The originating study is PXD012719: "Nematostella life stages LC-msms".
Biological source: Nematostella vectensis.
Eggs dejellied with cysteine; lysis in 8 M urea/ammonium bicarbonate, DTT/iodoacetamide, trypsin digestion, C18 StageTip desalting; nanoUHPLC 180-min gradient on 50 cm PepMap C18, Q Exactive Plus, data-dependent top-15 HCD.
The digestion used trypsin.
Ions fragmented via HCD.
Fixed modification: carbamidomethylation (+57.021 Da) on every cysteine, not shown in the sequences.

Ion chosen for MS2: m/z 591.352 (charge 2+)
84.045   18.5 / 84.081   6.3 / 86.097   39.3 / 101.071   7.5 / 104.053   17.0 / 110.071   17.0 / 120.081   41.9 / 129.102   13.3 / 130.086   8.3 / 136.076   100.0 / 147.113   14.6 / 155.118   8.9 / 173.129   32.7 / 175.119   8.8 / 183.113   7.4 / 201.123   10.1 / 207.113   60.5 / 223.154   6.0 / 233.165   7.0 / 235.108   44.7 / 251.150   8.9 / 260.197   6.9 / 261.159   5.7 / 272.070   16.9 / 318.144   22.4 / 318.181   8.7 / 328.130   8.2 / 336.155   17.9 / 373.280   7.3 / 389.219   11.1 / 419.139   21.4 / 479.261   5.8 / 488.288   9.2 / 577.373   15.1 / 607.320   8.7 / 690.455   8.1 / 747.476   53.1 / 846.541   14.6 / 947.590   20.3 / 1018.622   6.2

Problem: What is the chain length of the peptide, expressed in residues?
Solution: The peptide has 11 residues.

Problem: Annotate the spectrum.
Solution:
- y1+, 147.113
- y2+, 260.197
- y3+, 373.280
- y5+, 577.373
- y6+, 690.455
- y7+, 747.476
- y8+, 846.541
- y9+, 947.590
- y10+, 1018.622
- b2+, 235.108
- b3+, 336.155
- y1-H2O+, 129.102
- y1-NH3+, 130.086
- b3-H2O+, 318.144
- a2+, 207.113
- int. TV-CO, 173.129
- int. TV-H2O, 183.113
- int. TV, 201.123
- int. FL-CO, 233.165
- int. FL, 261.159
- int. IGF, 318.181
- K-NH3 immonium, 84.081
- L/I immonium, 86.097
- F immonium, 120.081
- Y immonium, 136.076

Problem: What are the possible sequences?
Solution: YATVGIGFLIK
Confidence: almost certain

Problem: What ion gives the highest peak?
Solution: The peak at m/z 136.076 is Y immonium: the immonium ion of tyrosine.

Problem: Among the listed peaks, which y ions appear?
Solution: y1, y2, y3, y5, y6, y7, y8, y9 and y10.

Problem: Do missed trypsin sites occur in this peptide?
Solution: No, none.

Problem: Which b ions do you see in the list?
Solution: b2 and b3.